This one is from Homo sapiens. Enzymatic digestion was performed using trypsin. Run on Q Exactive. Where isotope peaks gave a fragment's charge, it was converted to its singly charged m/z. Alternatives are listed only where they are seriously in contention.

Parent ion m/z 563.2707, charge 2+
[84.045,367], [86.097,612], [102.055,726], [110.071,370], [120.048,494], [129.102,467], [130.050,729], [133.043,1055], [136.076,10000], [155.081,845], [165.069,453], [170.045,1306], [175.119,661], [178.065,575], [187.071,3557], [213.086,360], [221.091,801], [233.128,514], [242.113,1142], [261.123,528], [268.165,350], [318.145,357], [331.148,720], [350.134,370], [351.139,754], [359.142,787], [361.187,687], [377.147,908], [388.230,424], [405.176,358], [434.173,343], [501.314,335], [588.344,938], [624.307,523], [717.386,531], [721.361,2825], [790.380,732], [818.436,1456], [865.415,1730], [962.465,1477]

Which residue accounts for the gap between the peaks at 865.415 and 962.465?
The gap comes to 97.050. The residue that fits is proline (P), residue mass 97.053.

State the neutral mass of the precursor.
1124.527 Da = 2 × (m/z − 1.00728).

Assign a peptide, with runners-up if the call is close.
YPGSPGSYAAR (99%)

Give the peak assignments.
136.076 is immonium Y | 721.361 is y7+ | 865.415 is y9+ | 962.465 is y10+ | 242.113 is internal PGS | 155.081 is internal PG | 790.380 is y8-H2O+ | 361.187 is y7++ | 175.119 is y1+ | 261.123 is b2+ | 624.307 is y6+ | 233.128 is a2+ | 405.176 is b4+ | 318.145 is b3+